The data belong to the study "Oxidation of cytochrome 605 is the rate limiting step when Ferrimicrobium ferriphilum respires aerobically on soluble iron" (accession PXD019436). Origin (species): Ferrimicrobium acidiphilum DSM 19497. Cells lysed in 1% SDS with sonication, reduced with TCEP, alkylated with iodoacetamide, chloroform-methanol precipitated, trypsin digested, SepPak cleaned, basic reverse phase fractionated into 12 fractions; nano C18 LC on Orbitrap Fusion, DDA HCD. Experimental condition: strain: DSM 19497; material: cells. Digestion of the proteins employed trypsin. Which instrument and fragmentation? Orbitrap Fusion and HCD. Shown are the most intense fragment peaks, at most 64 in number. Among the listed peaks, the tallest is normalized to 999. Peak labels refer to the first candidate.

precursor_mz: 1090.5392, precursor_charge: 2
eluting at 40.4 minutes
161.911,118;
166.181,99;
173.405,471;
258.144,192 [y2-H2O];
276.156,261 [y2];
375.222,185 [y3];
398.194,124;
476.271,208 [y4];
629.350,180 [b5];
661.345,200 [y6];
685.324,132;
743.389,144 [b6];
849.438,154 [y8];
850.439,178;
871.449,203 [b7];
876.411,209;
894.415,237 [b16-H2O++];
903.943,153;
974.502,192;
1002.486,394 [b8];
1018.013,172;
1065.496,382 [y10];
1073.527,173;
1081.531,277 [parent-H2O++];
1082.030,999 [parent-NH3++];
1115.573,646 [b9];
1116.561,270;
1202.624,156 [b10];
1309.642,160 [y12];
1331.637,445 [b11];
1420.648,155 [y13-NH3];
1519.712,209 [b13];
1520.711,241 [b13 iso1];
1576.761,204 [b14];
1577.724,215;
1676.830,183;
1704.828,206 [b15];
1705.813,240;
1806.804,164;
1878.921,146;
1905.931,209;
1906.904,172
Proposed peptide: MRDLLNQMLSESTGQTVEK (99%)
Modifications: none | Formula: C89H154N26O33S2 | Monoisotopic mass: 2179.0613 Da | Share of listed intensity explained: 64% | Protein match: ATP-dependent Clp protease proteolytic subunit (clpP, A0A0D8FXX7) | Residues: 150-168 | Protein's organism: Ferrimicrobium acidiphilum | Order not fixed by the main ion series: M1-L5, S12-T13, E18-K19